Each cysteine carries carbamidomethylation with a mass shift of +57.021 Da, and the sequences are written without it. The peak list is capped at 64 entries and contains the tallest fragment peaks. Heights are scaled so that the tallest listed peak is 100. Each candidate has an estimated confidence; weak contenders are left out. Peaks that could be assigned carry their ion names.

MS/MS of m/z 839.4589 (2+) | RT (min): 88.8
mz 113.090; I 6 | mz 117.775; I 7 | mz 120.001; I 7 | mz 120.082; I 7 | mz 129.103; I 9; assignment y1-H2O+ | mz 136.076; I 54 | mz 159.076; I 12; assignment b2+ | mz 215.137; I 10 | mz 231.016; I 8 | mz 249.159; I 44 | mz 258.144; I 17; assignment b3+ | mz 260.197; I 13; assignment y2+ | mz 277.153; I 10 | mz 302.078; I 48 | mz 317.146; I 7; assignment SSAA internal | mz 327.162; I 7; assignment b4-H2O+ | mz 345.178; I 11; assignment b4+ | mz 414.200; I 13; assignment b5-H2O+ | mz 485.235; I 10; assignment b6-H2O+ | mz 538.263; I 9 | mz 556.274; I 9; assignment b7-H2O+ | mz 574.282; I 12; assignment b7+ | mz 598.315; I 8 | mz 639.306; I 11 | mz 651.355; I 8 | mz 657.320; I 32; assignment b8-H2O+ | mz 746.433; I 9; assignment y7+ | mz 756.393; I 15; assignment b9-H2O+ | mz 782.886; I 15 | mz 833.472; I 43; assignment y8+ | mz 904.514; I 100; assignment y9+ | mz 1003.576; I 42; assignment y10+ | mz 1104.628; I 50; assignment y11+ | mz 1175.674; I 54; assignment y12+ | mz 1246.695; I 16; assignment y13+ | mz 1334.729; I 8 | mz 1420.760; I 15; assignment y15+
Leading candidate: SAVSSAATVASSVNSVLK (0.90)
Mods: none; Elemental formula: C70H124N20O27; Explained intensity: 66%; Cleavages seen: 11 of 17; Precursor neutral mass: 1676.903 Da; Order taken from the database: S1-A2, S12-V16, L17-K18

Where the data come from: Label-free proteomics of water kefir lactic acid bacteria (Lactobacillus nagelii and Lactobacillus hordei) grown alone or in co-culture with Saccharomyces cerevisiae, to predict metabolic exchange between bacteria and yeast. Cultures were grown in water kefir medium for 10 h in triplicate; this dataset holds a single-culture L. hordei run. Experimental condition: organism: Liquorilactobacillus hordei; strain: TMW 1.1822; material: whole culture cells; treatment: none (single culture); time: 10 hour; medium: water kefir medium. Protease for the digest: trypsin. Tandem mass spectra were obtained on Q Exactive HF by means of HCD fragmentation.